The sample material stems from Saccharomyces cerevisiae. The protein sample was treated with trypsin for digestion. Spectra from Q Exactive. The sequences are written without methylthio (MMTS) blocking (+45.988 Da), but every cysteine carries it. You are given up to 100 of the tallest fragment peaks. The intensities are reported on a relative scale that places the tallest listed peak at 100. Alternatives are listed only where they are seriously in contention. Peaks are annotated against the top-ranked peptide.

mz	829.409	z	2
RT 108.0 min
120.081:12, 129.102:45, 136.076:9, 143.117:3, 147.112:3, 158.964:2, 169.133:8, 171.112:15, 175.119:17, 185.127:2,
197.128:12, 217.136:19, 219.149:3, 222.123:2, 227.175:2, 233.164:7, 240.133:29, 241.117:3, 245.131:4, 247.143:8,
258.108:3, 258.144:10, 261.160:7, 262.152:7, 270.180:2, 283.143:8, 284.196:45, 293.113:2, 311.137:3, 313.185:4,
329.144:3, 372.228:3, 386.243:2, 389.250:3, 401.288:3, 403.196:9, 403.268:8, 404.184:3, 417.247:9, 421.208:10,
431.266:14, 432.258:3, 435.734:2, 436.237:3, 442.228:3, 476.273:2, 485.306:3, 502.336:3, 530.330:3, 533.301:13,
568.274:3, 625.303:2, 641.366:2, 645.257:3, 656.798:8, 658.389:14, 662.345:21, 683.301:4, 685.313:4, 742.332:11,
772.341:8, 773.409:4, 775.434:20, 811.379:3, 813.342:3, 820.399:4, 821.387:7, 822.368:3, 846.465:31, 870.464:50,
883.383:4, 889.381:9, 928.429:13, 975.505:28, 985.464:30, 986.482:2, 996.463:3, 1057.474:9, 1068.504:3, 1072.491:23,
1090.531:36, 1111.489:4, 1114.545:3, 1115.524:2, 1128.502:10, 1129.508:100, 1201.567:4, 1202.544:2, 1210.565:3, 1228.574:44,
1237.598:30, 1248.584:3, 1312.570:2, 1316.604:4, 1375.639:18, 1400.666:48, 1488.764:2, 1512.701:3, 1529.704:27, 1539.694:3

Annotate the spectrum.
y1	175.12
y2	262.15
y4	432.26
y5	533.30
y6	662.35
y7	775.43
y8	846.47
y9	975.51
y10	1090.53
y11	1237.60
y12	1400.67
y13	1529.70
b2	258.14
b3	421.21
b4	568.27
b5	683.30
b7	883.38
b8	996.46
y13-NH3	1512.70
b2-H2O	240.13
b2-NH3	241.12
b3-H2O	403.20
b3-NH3	404.18
p-H2O 2+	820.40
imm. F	120.08
imm. Y	136.08

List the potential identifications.
KEYFDEAIETAVSR
Est. probability: 0.99

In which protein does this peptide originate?
Isoleucine--tRNA ligase, cytoplasmic (ILS1, P09436), residues 813 to 826.

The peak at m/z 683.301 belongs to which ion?
At m/z 683.301 the ion is b5, which denotes the first 5 residues (KEYFD), charge 1+.

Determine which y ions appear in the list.
y1, y2, y4, y5, y6, y7, y8, y9, y10, y11, y12 and y13.

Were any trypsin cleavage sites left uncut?
Missed after K1; count 1.